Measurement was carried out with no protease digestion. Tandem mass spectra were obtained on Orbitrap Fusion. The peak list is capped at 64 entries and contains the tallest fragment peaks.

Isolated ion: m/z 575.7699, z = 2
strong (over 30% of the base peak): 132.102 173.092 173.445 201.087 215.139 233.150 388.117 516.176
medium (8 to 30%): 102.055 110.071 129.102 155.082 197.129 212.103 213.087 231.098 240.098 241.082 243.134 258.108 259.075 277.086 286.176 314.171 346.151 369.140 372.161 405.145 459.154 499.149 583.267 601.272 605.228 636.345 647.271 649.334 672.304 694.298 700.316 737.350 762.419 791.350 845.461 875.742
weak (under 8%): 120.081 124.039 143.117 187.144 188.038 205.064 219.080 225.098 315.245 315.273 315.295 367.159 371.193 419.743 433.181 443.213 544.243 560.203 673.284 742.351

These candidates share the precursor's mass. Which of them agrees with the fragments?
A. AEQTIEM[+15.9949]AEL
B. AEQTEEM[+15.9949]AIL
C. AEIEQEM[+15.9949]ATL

Chosen: C (AEIEQEM[+15.9949]ATL). Matching the b and y ions to the spectrum gives 2 for A, 2 for B and 6 for C.

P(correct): 99%
Annotated peaks: 132.102 -> y1, 233.150 -> y2, 201.087 -> b2, 314.171 -> b3, 443.213 -> b4, 700.316 -> b6, 215.139 -> y2-H2O, 173.092 -> a2, 286.176 -> a3, 371.193 -> int(IEQ), 405.145 -> int(QEM[+15.9949]), 102.055 -> immonium E